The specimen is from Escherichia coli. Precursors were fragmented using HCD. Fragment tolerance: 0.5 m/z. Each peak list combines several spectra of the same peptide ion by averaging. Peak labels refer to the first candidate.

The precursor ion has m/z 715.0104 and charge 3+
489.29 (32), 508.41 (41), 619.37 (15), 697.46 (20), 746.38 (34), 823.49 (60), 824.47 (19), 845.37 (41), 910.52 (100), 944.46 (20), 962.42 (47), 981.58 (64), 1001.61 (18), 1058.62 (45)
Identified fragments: y8 = 910.52, y9 = 981.58, y7 = 823.49, b9 = 962.42, b8-H2O = 845.37, y4 = 508.41, b9-H2O = 944.46, y13-H2O^2+ = 697.46, y7 iso1 = 824.47, y5-H2O = 619.37
Best candidate: VDDDGETMVVTASSVEQNL(+6)K
Conf.: strong
Could also be: -
PTMs: a heavy SILAC label on L19; Formula: C81[13C]6H145N23O37S; Theoretical neutral mass: 2142.0094 Da; Explained intensity: 77%; Organism: Escherichia coli